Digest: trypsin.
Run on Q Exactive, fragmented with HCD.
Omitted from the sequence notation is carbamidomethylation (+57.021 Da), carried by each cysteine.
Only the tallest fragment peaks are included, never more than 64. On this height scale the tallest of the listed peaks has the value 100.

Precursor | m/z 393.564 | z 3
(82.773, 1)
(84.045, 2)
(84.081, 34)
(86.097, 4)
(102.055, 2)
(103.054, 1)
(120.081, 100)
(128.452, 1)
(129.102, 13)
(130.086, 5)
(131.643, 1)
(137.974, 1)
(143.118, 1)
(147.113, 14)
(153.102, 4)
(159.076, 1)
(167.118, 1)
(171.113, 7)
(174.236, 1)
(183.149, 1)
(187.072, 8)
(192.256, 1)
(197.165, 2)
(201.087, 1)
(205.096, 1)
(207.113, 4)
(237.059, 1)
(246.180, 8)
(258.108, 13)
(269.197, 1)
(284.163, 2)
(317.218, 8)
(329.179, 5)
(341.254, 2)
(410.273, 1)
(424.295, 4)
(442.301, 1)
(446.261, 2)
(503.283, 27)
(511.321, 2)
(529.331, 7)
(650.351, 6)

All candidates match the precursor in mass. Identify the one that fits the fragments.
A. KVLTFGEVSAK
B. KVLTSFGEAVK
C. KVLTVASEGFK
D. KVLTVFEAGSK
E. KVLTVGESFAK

KVLTSFGEAVK (B). Compare the matched b and y ions: 3 for A, 9 for B, 3 for C, 3 for D and 3 for E.

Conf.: secure
Interpreted peaks:
  147.113 y1
  246.180 y2
  317.218 y3
  446.261 y4
  503.283 y5
  650.351 y6
  341.254 b3
  442.301 b4
  529.331 b5
  129.102 y1-H2O
  130.086 y1-NH3
  424.295 b4-H2O
  511.321 b5-H2O
  143.118 AV-CO internal
  159.076 GE-CO internal
  171.113 AV internal
  187.072 GE internal
  201.087 EA internal
  205.096 FG internal
  258.108 GEA internal
  84.045 immonium E-H2O
  84.081 immonium K-NH3
  86.097 immonium L/I
  102.055 immonium E
  120.081 immonium F